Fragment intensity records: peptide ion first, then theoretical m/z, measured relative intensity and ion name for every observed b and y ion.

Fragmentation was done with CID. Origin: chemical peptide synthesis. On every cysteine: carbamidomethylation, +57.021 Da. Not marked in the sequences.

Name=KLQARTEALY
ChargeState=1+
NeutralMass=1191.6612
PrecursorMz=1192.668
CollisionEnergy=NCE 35
| Ion m/z | Abund | annotation |
| :--- | :--- | :--- |
| 370.245 | 12 | b3 |
| 441.282 | 48 | b4 |
| 596.293 | 12 | y5 |
| 597.383 | 241 | b5 |
| 698.431 | 96 | b6 |
| 752.394 | 72 | y6 |
| 823.431 | 132 | y7 |
| 827.473 | 975 | b7 |
| 898.510 | 241 | b8 |
| 951.489 | 132 | y8 |
| 1011.595 | 999 | b9 |
| 1064.573 | 193 | y9 |

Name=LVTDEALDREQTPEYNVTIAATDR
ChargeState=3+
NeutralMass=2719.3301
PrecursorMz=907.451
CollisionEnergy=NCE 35
| Ion m/z | Abund | annotation |
| :--- | :--- | :--- |
| 391.194 | 90 | y3 |
| 429.234 | 10 | b4 |
| 462.231 | 170 | y4 |
| 507.267 | 10 | b9^2+ |
| 533.268 | 410 | y5 |
| 558.277 | 20 | b5 |
| 562.291 | 20 | y10^2+ |
| 571.788 | 40 | b10^2+ |
| 626.812 | 30 | y11^2+ |
| 629.314 | 70 | b6 |
| 635.817 | 170 | b11^2+ |
| 646.352 | 230 | y6 |
| 675.338 | 999 | y12^2+ |
| 686.341 | 340 | b12^2+ |
| 725.862 | 480 | y13^2+ |
| 734.868 | 30 | b13^2+ |
| 742.398 | 100 | b7 |
| 747.400 | 889 | y7 |
| 789.892 | 60 | y14^2+ |
| 799.389 | 140 | b14^2+ |
| 846.468 | 270 | y8 |
| 854.413 | 100 | y15^2+ |
| 857.425 | 120 | b8 |
| 880.921 | 240 | b15^2+ |
| 932.463 | 130 | y16^2+ |
| 937.942 | 60 | b16^2+ |
| 960.511 | 240 | y9 |
| 987.476 | 789 | b17^2+ |
| 989.977 | 200 | y17^2+ |
| 1013.526 | 90 | b9 |
| 1038.000 | 210 | b18^2+ |
| 1046.519 | 170 | y18^2+ |
| 1082.037 | 60 | y19^2+ |
| 1094.542 | 220 | b19^2+ |
| 1123.574 | 170 | y10 |
| 1130.061 | 200 | b20^2+ |
| 1142.569 | 150 | b10 |
| 1146.559 | 60 | y20^2+ |
| 1165.579 | 110 | b21^2+ |
| 1204.072 | 30 | y21^2+ |
| 1216.103 | 30 | b22^2+ |
| 1252.617 | 50 | y11 |
| 1254.596 | 270 | y22^2+ |
| 1270.627 | 250 | b11 |
| 1273.616 | 40 | b23^2+ |
| 1304.130 | 10 | y23^2+ |
| 1349.670 | 420 | y12 |
| 1371.675 | 569 | b12 |
| 1450.717 | 80 | y13 |
| 1597.770 | 10 | b14 |

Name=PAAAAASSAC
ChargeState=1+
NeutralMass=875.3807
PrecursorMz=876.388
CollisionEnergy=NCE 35
| Ion m/z | Abund | annotation |
| :--- | :--- | :--- |
| 311.171 | 70 | b4 |
| 382.208 | 150 | b5 |
| 453.246 | 529 | b6 |
| 495.187 | 80 | y5 |
| 540.278 | 230 | b7 |
| 627.310 | 340 | b8 |
| 637.261 | 80 | y7 |
| 698.347 | 999 | b9 |
| 779.335 | 100 | y9 |

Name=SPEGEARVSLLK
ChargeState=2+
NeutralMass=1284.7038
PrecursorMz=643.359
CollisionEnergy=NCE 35
| Ion m/z | Abund | annotation |
| :--- | :--- | :--- |
| 185.092 | 30 | b2 |
| 260.197 | 150 | y2 |
| 314.135 | 70 | b3 |
| 364.172 | 20 | b7^2+ |
| 371.156 | 10 | b4 |
| 373.281 | 80 | y3 |
| 413.706 | 90 | b8^2+ |
| 457.222 | 110 | b9^2+ |
| 460.313 | 110 | y4 |
| 486.795 | 270 | y9^2+ |
| 500.199 | 150 | b5 |
| 513.764 | 140 | b10^2+ |
| 551.317 | 210 | y10^2+ |
| 559.381 | 120 | y5 |
| 570.306 | 160 | b11^2+ |
| 571.236 | 100 | b6 |
| 599.843 | 300 | y11^2+ |
| 715.482 | 110 | y6 |
| 727.337 | 160 | b7 |
| 786.520 | 330 | y7 |
| 826.405 | 220 | b8 |
| 913.437 | 130 | b9 |
| 915.562 | 60 | y8 |
| 972.584 | 350 | y9 |
| 1026.521 | 659 | b10 |
| 1101.626 | 170 | y10 |
| 1139.605 | 999 | b11 |

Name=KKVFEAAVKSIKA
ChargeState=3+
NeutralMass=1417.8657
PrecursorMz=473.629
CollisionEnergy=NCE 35
| Ion m/z | Abund | annotation |
| :--- | :--- | :--- |
| 218.150 | 60 | y2 |
| 257.197 | 40 | b2 |
| 273.684 | 40 | y5^2+ |
| 316.692 | 20 | b5^2+ |
| 323.218 | 70 | y6^2+ |
| 331.234 | 30 | y3 |
| 352.211 | 50 | b6^2+ |
| 356.266 | 40 | b3 |
| 358.737 | 90 | y7^2+ |
| 387.729 | 100 | b7^2+ |
| 394.255 | 290 | y8^2+ |
| 418.266 | 170 | y4 |
| 437.263 | 160 | b8^2+ |
| 458.777 | 150 | y9^2+ |
| 501.311 | 50 | b9^2+ |
| 503.334 | 30 | b4 |
| 532.311 | 180 | y10^2+ |
| 544.827 | 70 | b10^2+ |
| 546.361 | 210 | y5 |
| 581.845 | 430 | y11^2+ |
| 601.369 | 280 | b11^2+ |
| 632.377 | 170 | b5 |
| 645.429 | 999 | y6 |
| 665.416 | 280 | b12^2+ |
| 703.414 | 40 | b6 |
| 716.466 | 80 | y7 |
| 774.451 | 60 | b7 |
| 787.504 | 60 | y8 |
| 873.519 | 80 | b8 |
| 916.546 | 40 | y9 |
| 1063.615 | 20 | y10 |

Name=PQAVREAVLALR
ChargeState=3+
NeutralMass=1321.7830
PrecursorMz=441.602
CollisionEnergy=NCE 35
| Ion m/z | Abund | annotation |
| :--- | :--- | :--- |
| 236.666 | 143 | y4^2+ |
| 286.200 | 48 | y5^2+ |
| 288.203 | 143 | y2 |
| 341.188 | 190 | b6^2+ |
| 359.240 | 619 | y3 |
| 376.706 | 428 | b7^2+ |
| 386.240 | 238 | y7^2+ |
| 396.224 | 95 | b4 |
| 426.240 | 714 | b8^2+ |
| 464.290 | 238 | y8^2+ |
| 472.324 | 999 | y4 |
| 482.782 | 238 | b9^2+ |
| 513.825 | 428 | y9^2+ |
| 518.301 | 95 | b10^2+ |
| 552.325 | 95 | b5 |
| 571.393 | 333 | y5 |
| 613.372 | 190 | y11^2+ |
| 752.405 | 143 | b7 |
| 851.473 | 143 | b8 |

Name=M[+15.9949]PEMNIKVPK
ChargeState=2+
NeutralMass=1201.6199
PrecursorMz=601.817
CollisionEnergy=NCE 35
| Ion m/z | Abund | annotation |
| :--- | :--- | :--- |
| 244.166 | 120 | y2 |
| 245.095 | 30 | b2 |
| 343.234 | 50 | y3 |
| 374.138 | 20 | b3 |
| 430.704 | 190 | b7^2+ |
| 471.329 | 40 | y4 |
| 479.773 | 40 | y8^2+ |
| 505.179 | 30 | b4 |
| 528.299 | 40 | y9^2+ |
| 528.764 | 10 | b9^2+ |
| 584.413 | 999 | y5 |
| 698.456 | 20 | y6 |
| 732.305 | 30 | b6 |
| 829.496 | 40 | y7 |
| 860.400 | 30 | b7 |
| 958.539 | 40 | y8 |
| 959.469 | 160 | b8 |
| 1055.592 | 20 | y9 |
| 1056.522 | 20 | b9 |

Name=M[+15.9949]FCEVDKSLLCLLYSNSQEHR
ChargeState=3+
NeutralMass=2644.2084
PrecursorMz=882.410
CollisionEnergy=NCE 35
| Ion m/z | Abund | annotation |
| :--- | :--- | :--- |
| 295.111 | 46 | b2 |
| 312.178 | 93 | y2 |
| 429.197 | 46 | y7^2+ |
| 441.220 | 46 | y3 |
| 455.142 | 93 | b3 |
| 507.207 | 23 | b8^2+ |
| 510.728 | 93 | y8^2+ |
| 563.749 | 46 | b9^2+ |
| 567.270 | 139 | y9^2+ |
| 569.279 | 116 | y4 |
| 584.184 | 116 | b4 |
| 620.291 | 116 | b10^2+ |
| 623.812 | 70 | y10^2+ |
| 656.311 | 209 | y5 |
| 683.253 | 116 | b5 |
| 700.306 | 279 | b11^2+ |
| 703.828 | 93 | y11^2+ |
| 756.848 | 186 | b12^2+ |
| 760.370 | 139 | y12^2+ |
| 770.354 | 325 | y6 |
| 798.280 | 186 | b6 |
| 813.390 | 139 | b13^2+ |
| 816.912 | 186 | y13^2+ |
| 857.386 | 837 | y7 |
| 894.922 | 70 | b14^2+ |
| 924.475 | 395 | y15^2+ |
| 926.375 | 46 | b7 |
| 938.438 | 46 | b15^2+ |
| 981.989 | 163 | y16^2+ |
| 995.460 | 46 | b16^2+ |
| 1013.407 | 70 | b8 |
| 1020.449 | 999 | y8 |
| 1031.523 | 163 | y17^2+ |
| 1038.976 | 46 | b17^2+ |
| 1096.044 | 163 | y18^2+ |
| 1103.005 | 70 | b18^2+ |
| 1126.491 | 116 | b9 |
| 1133.533 | 325 | y9 |
| 1167.526 | 116 | b19^2+ |
| 1176.060 | 232 | y19^2+ |
| 1236.056 | 93 | b20^2+ |
| 1239.575 | 186 | b10 |
| 1246.617 | 116 | y10 |
| 1249.594 | 46 | y20^2+ |
| 1399.605 | 46 | b11 |
| 1406.648 | 93 | y11 |
| 1512.690 | 46 | b12 |
| 1519.732 | 46 | y12 |
| 1625.774 | 70 | b13 |
| 1788.837 | 23 | b14 |